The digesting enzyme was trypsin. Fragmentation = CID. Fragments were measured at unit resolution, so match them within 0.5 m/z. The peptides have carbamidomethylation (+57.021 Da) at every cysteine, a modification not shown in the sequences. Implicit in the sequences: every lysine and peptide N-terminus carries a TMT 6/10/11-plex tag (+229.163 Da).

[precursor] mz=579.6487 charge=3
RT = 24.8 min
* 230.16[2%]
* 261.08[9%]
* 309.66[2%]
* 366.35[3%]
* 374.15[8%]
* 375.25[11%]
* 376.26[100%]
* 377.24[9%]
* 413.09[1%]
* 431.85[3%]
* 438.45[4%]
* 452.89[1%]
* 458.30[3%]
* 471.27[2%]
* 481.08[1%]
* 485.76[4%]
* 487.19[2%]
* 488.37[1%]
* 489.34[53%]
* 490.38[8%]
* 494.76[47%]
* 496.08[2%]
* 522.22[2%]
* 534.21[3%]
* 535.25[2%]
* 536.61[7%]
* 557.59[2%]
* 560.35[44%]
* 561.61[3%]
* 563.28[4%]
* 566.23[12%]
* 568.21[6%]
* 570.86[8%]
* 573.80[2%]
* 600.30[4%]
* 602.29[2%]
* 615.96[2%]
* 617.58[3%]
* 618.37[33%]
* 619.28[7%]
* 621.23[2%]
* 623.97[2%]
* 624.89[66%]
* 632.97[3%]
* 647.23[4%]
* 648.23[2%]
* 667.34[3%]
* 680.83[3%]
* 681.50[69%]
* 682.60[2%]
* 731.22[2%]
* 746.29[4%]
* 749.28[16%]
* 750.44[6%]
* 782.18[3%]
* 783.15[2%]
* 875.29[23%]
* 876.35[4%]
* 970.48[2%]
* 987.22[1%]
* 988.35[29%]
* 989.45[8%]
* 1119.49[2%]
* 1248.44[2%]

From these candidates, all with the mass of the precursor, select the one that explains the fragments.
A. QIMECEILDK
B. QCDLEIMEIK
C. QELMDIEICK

The answer is B. Matches among the b and y ions: 5 for A, 14 for B and 5 for C.

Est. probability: 0.99
Interpreted peaks: 376.26 (y1+ +K) | 489.34 (y2+ +I) | 618.37 (y3+ +E) | 309.66 (y3++) | 749.28 (y4+ +M) | 375.25 (y4++) | 431.85 (y5++ +I) | 746.29 (b4+) | 875.29 (b5+ +E) | 988.35 (b6+ +I) | 494.76 (b6++) | 1119.49 (b7+ +M) | 560.35 (b7++) | 1248.44 (b8+ +E) | 624.89 (b8++) | 681.50 (b9++ +I) | 471.27 (y2-H2O+) | 600.30 (y3-H2O+) | 487.19 (y6-H2O++) | 970.48 (b6-H2O+) | 485.76 (b6-H2O++) | 377.24 (y1+ 13C) | 490.38 (y2+ 13C) | 619.28 (y3+ 13C) | 750.44 (y4+ 13C) | 876.35 (b5+ 13C) | 989.45 (b6+ 13C)